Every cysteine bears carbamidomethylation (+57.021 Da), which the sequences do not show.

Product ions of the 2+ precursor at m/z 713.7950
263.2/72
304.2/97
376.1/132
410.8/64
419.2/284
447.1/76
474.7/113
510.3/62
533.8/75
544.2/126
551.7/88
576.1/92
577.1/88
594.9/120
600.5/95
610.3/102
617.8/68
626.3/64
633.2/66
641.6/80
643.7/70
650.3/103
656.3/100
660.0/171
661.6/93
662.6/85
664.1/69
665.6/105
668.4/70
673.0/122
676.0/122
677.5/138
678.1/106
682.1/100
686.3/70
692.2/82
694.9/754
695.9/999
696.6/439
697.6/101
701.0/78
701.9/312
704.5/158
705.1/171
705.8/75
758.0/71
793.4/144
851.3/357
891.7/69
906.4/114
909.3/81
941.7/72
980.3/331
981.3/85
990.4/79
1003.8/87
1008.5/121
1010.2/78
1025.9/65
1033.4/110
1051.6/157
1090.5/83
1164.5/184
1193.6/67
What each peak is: y2 = 304.2, y3 = 419.2, y5 = 633.2, y7 = 851.3, y8 = 980.3, y10 = 1164.5, y11^2 = 656.3, b2 = 263.2, b3 = 376.1, b4 = 447.1, b5 = 576.1, b8 = 909.3, b9 = 1008.5, y9-H2O = 1033.4, b9-H2O = 990.4, y8 13C = 981.3
Call: DM[+15.9949]LAEAM[+15.9949]DVDER, fairly confident, 95%
Modified residues: oxidation on M2 and oxidation on M7
Share of listed intensity explained: 25%
Bond coverage: 9 of 11
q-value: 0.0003

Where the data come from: This one is from Ceratopteris richardii. Conditions of this sample: run type: fraction series; material: frond extract; extract: native extract, size exclusion chromatography. The proteins were cleaved with trypsin. Tandem mass spectra were obtained on Orbitrap Fusion. Expect fragment mass errors of up to 0.5 m/z.